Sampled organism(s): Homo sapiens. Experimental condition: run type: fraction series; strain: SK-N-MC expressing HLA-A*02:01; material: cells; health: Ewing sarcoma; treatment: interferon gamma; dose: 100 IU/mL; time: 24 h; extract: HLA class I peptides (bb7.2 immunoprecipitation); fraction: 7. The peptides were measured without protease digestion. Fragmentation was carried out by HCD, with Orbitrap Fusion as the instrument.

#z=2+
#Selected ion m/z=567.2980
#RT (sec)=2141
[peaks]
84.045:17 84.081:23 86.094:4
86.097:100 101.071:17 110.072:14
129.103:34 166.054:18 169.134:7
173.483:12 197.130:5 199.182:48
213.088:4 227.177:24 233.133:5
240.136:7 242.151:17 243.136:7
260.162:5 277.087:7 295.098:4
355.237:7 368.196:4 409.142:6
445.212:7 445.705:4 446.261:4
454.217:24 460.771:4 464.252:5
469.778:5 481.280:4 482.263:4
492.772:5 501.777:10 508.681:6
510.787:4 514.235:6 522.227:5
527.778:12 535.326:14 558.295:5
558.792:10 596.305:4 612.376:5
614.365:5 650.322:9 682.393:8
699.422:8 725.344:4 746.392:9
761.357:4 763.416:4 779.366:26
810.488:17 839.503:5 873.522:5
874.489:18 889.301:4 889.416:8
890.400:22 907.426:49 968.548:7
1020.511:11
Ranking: {"ILQEKLNEM(ox)": "99%"}
Modifications: oxidation on M9
Elemental formula: C48H84N12O17S
Precursor mass error: +1.4 ppm
Intensity explained: 63%
Cleavages seen: 8 of 8
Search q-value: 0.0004
Protein: Myomegalin (PDE4DIP, Q5VU43)
Protein positions: 257-265
Species: Homo sapiens
Observed mass: 1132.581 Da
Order not shown by the fragments: none
Marked peaks: {"immonium E-H2O": 84.045, "immonium K-NH3": 84.081, "immonium L/I": 86.097, "immonium Q": 101.071, "y(1)": 166.054, "a(2)": 199.182, "b(2)": 227.177, "int(LQ)": 242.151, "y(2)-H2O": 277.087, "y(2)": 295.098, "b(3)": 355.237, "y(3)": 409.142, "y(7)-H2O 2+": 445.212, "y(7)-NH3 2+": 445.705, "y(7) 2+": 454.217, "y(4)": 522.227, "precursor-H2O 2+": 558.295, "precursor-NH3 2+": 558.792, "b(5)": 612.376, "y(5)": 650.322, "y(6)-H2O": 761.357, "y(6)": 779.366, "b(7)": 839.503, "y(7)-H2O": 889.416, "y(7)-NH3": 890.400, "y(7)": 907.426, "b(8)": 968.548, "y(8)": 1020.511}